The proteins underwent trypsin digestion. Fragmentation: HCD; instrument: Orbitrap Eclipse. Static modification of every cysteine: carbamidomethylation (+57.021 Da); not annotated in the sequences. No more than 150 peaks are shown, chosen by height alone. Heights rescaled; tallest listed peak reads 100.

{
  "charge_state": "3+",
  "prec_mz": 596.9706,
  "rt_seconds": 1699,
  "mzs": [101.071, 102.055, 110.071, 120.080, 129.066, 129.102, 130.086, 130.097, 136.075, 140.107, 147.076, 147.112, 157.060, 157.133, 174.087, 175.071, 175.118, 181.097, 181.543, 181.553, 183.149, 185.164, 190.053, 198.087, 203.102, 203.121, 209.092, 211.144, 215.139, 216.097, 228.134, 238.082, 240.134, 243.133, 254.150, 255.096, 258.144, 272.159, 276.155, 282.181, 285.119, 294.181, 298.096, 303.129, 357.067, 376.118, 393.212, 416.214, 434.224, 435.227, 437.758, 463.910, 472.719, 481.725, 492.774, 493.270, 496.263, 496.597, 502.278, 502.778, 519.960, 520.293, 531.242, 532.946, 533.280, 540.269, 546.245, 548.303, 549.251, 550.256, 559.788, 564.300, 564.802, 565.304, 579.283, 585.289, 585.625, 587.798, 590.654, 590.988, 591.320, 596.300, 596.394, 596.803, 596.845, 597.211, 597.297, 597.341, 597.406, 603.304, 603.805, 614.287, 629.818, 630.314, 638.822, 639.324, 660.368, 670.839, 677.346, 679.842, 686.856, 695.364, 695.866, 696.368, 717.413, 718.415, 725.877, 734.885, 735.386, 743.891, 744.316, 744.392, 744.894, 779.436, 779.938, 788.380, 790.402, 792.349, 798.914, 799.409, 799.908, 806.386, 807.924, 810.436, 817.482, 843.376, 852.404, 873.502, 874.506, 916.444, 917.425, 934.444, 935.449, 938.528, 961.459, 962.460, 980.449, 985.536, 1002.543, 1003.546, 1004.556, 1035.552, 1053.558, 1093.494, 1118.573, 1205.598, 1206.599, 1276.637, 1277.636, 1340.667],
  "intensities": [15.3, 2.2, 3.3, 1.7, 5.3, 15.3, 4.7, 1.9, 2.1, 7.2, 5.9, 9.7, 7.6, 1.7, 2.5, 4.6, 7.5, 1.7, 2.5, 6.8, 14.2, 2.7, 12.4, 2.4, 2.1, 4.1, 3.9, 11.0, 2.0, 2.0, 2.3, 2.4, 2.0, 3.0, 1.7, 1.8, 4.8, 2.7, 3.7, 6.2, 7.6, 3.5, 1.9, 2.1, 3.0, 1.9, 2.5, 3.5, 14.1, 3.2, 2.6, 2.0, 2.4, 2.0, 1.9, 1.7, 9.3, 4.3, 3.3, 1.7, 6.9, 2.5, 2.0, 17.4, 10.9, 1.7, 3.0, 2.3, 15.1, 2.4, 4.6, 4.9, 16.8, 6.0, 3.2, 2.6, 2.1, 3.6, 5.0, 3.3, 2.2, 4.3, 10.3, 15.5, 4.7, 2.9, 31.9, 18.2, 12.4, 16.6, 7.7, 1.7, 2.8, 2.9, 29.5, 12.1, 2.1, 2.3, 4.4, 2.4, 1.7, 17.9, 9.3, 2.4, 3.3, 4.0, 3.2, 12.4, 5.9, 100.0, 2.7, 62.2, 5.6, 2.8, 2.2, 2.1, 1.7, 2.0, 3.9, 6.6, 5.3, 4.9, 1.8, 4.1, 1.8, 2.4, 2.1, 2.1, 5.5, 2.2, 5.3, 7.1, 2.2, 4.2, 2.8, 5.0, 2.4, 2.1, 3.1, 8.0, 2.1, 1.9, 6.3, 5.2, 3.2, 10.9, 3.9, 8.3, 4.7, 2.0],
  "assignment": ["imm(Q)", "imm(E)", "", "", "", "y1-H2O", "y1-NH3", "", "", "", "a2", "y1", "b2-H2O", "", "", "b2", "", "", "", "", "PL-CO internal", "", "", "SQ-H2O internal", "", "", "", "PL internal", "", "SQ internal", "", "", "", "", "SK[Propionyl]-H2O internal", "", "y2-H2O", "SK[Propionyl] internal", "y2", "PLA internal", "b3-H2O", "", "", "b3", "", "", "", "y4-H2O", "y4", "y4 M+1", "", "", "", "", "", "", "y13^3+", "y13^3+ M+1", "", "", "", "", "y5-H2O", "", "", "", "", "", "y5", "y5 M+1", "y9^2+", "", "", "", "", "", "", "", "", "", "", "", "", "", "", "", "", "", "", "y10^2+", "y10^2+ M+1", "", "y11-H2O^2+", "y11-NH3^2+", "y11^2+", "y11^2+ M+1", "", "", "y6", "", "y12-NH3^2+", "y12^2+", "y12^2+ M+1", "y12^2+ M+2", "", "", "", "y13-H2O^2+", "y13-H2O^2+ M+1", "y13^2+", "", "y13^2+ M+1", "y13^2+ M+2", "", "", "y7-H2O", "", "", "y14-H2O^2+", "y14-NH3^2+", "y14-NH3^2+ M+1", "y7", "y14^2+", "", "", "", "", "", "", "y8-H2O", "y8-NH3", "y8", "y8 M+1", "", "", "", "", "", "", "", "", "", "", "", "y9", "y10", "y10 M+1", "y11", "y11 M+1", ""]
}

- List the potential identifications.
  SSQPLASK[Propionyl]QEKDGTEK, 0.90